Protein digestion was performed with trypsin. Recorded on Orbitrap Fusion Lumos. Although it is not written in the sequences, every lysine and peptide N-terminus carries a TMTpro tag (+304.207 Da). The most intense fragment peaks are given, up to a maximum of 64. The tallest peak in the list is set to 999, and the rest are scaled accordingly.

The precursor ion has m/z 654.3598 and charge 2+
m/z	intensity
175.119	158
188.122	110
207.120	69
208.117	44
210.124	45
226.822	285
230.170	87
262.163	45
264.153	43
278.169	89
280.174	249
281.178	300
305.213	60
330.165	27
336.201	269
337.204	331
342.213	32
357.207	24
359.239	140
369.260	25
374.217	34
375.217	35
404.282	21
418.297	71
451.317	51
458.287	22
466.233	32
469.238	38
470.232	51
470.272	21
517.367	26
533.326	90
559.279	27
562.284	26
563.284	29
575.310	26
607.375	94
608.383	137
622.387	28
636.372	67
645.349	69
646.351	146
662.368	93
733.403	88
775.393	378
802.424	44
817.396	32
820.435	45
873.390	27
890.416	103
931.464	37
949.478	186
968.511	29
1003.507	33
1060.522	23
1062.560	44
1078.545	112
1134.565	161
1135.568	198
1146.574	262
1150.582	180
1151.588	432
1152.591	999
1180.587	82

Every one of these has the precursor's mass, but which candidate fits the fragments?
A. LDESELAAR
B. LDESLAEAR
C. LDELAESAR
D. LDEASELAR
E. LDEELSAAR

Answer: D, LDEASELAR.

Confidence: firm, 99%
Annotation:
y1	175.119
whole tag	305.213
int. SEL	330.165
y3-NH3	342.213
y3	359.239
b1	418.297
y4-H2O	470.272
b2	533.326
y5	575.310
precursor-H2O^2	645.349
y6	646.351
b3	662.368
b4	733.403
y7	775.393
b5-H2O	802.424
b5	820.435
y8-NH3	873.390
y8	890.416
b6-H2O	931.464
b6	949.478
b7	1062.560